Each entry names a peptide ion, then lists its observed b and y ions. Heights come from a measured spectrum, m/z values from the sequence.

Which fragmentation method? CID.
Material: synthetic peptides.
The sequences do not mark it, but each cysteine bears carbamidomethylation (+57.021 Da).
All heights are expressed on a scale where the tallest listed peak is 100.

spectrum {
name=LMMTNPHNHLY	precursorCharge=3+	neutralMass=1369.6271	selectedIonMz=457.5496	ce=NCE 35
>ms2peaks
182.081[1] "y1"
245.132[7] "b2"
273.637[1] "y4++"
295.165[1] "y2"
342.167[1] "y5++"
376.172[1] "b3"
390.693[1] "y6++"
413.191[1] "b7++"
432.224[1] "y3"
447.714[1] "y7++"
470.212[1] "b8++"
477.220[1] "b4"
498.238[6] "y8++"
538.742[2] "b9++"
546.267[1] "y4"
563.759[100] "y9++"
591.263[1] "b5"
595.284[2] "b10++"
629.279[11] "y10++"
683.326[1] "y5"
688.316[1] "b6"
780.379[1] "y6"
825.375[1] "b7"
894.422[1] "y7"
995.469[1] "y8"
1076.476[1] "b9"
}

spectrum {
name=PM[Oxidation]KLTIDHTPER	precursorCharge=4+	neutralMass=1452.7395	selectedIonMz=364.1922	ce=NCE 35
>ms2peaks
175.119[9] "y1"
187.099[6] "b3++"
201.111[30] "y3++"
243.641[5] "b4++"
245.095[9] "b2"
251.635[34] "y4++"
289.815[1] "y7+++"
294.165[7] "b5++"
304.162[7] "y2"
318.169[25] "b8+++"
320.164[6] "y5++"
323.498[2] "y8+++"
350.707[50] "b6++"
351.851[96] "b9+++"
373.190[10] "b3"
377.678[5] "y6++"
384.202[2] "b10+++"
401.214[91] "y3"
403.891[5] "y10+++"
408.220[5] "b7++"
427.217[14] "b11+++"
434.220[16] "y7++"
476.750[100] "b8++"
484.743[10] "y8++"
486.274[6] "b4"
502.262[5] "y4"
527.273[14] "b9++"
575.800[1] "b10++"
587.322[2] "b5"
605.333[1] "y10++"
639.321[1] "y5"
754.348[1] "y6"
815.433[1] "b7"
952.492[1] "b8"
}

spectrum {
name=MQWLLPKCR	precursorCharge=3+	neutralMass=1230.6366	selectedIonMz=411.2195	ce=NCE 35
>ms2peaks
168.078[1] "y2++"
175.119[1] "y1"
232.126[1] "y3++"
260.106[13] "b2"
280.652[7] "y4++"
335.150[1] "y2"
337.194[7] "y5++"
393.736[5] "y6++"
446.186[1] "b3"
449.254[1] "b7++"
463.245[1] "y3"
486.776[100] "y7++"
529.270[1] "b8++"
550.805[34] "y8++"
559.270[3] "b4"
560.297[10] "y4"
672.354[1] "b5"
673.381[3] "y5"
769.407[1] "b6"
786.465[1] "y6"
897.502[1] "b7"
}

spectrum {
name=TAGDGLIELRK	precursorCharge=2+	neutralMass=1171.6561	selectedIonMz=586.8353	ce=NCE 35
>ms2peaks
173.092[6] "b2"
230.114[3] "b3"
303.214[8] "y2"
329.716[2] "y5++"
345.140[21] "b4"
386.258[2] "y6++"
402.162[2] "b5"
414.769[34] "y7++"
416.298[33] "y3"
472.282[14] "y8++"
500.793[100] "y9++"
513.783[6] "b10++"
515.246[12] "b6"
536.311[26] "y10++"
545.341[47] "y4"
628.330[7] "b7"
658.425[70] "y5"
757.373[6] "b8"
771.509[11] "y6"
828.530[61] "y7"
870.457[2] "b9"
943.557[8] "y8"
1000.579[29] "y9"
1026.558[9] "b10"
1071.616[1] "y10"
}

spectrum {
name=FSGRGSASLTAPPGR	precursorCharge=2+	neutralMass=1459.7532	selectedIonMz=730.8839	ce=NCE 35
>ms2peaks
232.140[2] "y2"
235.108[2] "b2"
292.129[1] "b3"
329.193[7] "y3"
332.164[1] "b7++"
356.211[1] "y7++"
426.246[87] "y4"
432.222[2] "b9++"
435.246[1] "y9++"
448.230[19] "b4"
482.746[2] "b10++"
497.283[25] "y5"
505.252[4] "b5"
507.272[2] "y11++"
518.265[7] "b11++"
566.791[2] "b12++"
585.323[9] "y12++"
592.284[4] "b6"
598.331[28] "y6"
613.834[10] "y13++"
615.317[5] "b13++"
643.828[12] "b14++"
657.350[11] "y14++"
663.321[6] "b7"
711.415[15] "y7"
750.353[4] "b8"
798.447[27] "y8"
863.437[10] "b9"
869.484[18] "y9"
956.516[15] "y10"
964.485[17] "b10"
1013.537[71] "y11"
1035.522[100] "b11"
1132.575[5] "b12"
1169.639[1] "y12"
1226.660[1] "y13"
1229.627[1] "b13"
1286.649[19] "b14"
1313.692[1] "y14"
}